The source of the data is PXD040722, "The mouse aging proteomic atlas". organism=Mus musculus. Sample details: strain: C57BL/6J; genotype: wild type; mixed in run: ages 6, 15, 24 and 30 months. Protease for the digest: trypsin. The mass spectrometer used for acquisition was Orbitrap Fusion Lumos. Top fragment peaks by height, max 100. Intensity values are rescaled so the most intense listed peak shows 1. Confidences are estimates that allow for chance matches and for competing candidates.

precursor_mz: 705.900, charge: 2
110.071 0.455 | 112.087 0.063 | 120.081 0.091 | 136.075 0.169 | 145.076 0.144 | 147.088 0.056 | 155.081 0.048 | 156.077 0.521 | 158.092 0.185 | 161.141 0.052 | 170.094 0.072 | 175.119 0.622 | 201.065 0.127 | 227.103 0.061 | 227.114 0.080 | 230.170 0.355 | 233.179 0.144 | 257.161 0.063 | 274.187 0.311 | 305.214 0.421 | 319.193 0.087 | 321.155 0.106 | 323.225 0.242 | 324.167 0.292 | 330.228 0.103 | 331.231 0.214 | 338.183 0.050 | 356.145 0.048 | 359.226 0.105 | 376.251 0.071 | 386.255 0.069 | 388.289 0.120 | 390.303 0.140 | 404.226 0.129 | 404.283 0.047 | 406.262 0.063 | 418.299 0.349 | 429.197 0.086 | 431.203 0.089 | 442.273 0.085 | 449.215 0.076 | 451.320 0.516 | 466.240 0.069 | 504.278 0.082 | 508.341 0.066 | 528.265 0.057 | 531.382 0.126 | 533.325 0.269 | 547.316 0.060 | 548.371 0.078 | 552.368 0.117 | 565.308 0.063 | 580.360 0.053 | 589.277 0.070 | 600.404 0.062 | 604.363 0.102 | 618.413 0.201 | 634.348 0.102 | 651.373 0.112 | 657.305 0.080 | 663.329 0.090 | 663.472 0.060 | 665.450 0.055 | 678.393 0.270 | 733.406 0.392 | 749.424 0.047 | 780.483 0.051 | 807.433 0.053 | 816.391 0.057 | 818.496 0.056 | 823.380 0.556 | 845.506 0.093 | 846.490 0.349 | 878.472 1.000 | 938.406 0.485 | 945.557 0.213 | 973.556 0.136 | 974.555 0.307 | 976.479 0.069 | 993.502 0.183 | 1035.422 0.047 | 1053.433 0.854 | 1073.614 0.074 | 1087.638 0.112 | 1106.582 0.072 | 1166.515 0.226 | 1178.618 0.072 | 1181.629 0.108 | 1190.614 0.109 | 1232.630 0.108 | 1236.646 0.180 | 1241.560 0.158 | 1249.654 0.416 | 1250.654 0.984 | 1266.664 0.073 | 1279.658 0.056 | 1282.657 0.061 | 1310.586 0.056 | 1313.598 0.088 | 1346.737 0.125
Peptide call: (tmtpro)-LDAELVQYR
Certainty: 0.99
Alternatives: none
Monoisotopic mass: 1409.7839 Da | Intensity explained: 32% | Precursor neutral mass: 1409.785 Da | Order not shown by the fragments: none
Ions assigned:
* 175.119 = y1
* 338.183 = y2
* 466.240 = y3
* 565.308 = y4
* 678.393 = y5
* 807.433 = y6
* 404.226 = y6++
* 878.472 = y7
* 993.502 = y8
* 418.299 = b1
* 533.325 = b2
* 604.363 = b3
* 733.406 = b4
* 846.490 = b5
* 945.557 = b6
* 1073.614 = b7
* 158.092 = y1-NH3
* 321.155 = y2-NH3
* 449.215 = y3-NH3
* 976.479 = y8-NH3
* 390.303 = a1
* 818.496 = a5
* 429.197 = DAEL internal
* 504.278 = LVQY internal
* 112.087 = immonium R-NH3
* 136.075 = immonium Y
* 305.214 = whole tag